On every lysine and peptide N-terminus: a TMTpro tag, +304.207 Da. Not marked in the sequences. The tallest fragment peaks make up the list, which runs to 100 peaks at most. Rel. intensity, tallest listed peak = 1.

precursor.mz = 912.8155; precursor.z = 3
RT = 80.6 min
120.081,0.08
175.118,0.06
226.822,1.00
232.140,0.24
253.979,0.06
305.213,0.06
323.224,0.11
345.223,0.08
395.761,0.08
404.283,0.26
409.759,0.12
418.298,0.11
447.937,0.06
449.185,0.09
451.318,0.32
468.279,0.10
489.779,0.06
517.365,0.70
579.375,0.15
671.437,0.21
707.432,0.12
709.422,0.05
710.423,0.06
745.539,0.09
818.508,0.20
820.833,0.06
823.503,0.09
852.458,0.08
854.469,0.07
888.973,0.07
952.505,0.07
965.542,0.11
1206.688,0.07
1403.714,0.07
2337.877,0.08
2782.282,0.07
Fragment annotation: y1 at 451.318, y2 at 579.375, y3 at 707.432, y4 at 854.469, b1 at 404.283, b2 at 517.365, b4 at 671.437, b5 at 818.508, b6 at 965.542, b8 at 1206.688, internal PGFM(ox) at 449.185, immonium F at 120.081, tag ion at 305.213
Call: VIPGFM(ox)IQGGGFTEQM(ox)QQK
ID confidence: high, 99%
Runners-up: -
Calculated monoisotopic mass: 2735.4272 Da
Share of listed intensity explained: 46%
Observed mass: 2735.425 Da
Order not shown by the fragments: P3-G4, I7-Q8, G9-Q15

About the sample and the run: For digestion, trypsin was used. The mass spectrometer used for acquisition was Orbitrap Fusion Lumos.